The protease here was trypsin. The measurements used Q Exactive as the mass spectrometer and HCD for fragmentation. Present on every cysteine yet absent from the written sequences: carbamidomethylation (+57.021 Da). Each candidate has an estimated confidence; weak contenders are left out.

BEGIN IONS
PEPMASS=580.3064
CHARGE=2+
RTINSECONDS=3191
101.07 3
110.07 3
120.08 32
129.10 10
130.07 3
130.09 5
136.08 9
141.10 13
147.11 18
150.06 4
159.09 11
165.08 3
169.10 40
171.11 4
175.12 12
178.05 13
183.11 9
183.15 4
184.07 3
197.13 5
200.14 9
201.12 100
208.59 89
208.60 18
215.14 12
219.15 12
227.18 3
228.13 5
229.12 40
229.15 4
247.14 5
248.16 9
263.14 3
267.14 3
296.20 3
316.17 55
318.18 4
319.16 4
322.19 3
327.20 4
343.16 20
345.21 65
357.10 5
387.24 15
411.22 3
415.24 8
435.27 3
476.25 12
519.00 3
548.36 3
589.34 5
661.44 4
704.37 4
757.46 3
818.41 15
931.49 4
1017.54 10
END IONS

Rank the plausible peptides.
DLLNDLMPTK 99%

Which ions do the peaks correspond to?
  129.10 y1-H2O
  130.09 y1-NH3
  147.11 y1
  201.12 a2
  229.12 b2
  248.16 y2
  327.20 y3-H2O
  343.16 LND internal
  345.21 y3
  476.25 y4
  589.34 y5
  704.37 y6
  818.41 y7
  931.49 y8

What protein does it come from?
Uncharacterized protein (BOX15_Mlig000734g1, A0A267GII4), residues 58 to 67 (other genes whose proteins hold it: 3).

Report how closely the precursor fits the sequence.
The theoretical m/z is 580.3050, which gives an error of +2.4 ppm.

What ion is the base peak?
You are looking at a2 at m/z 201.12, which corresponds to the first 2 residues (DL), charge 1+, minus CO.

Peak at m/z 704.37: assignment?
m/z 704.37 is assigned as y6, that is, the last 6 residues (DLMPTK), charge 1+.